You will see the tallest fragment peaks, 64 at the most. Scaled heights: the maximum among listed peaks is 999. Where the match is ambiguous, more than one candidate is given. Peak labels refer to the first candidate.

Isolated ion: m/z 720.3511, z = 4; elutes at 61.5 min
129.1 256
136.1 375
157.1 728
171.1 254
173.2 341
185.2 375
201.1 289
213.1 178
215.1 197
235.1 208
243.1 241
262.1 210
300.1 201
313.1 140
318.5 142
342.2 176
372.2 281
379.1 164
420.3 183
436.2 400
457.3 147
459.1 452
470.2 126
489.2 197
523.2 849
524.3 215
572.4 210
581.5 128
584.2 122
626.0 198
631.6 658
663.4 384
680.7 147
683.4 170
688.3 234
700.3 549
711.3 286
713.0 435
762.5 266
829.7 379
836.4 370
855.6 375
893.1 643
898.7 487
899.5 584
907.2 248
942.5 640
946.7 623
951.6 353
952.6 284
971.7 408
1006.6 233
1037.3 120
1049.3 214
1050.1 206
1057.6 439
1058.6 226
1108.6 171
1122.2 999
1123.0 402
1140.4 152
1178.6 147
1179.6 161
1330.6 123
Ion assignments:
- y3, 379.1
- y4, 436.2
- y5, 523.2
- y5++, 262.1
- y9++, 489.2
- y10, 1140.4
- y18++, 1006.6
- b2, 185.2
- b3, 300.1
- b11++, 584.2
- b17++, 951.6
- b19++, 1057.6
- b20++, 1122.2
- b21++, 1178.6
- b17-H2O++, 942.5
- a2 or y1-H2O, 157.1
- imm Y, 136.1
- y5 isotope, 524.3
Proposed peptide: ALDALRQVGLENYAHSYPDELSGGM(ox)R [0.99]
Mods: oxidation on M25; Error: +1.3 ppm; Explained intensity: 34%; Precursor neutral mass: 2877.375 Da; Order not shown by the fragments: A1-L2, A4-V8, G9-E11, N12-S16, P18-D19, G24-R26

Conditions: Proteins were cut into peptides with trypsin. Instrument: Orbitrap Fusion (fragmentation by HCD). The fragment scans are low resolution (about ±0.5 m/z).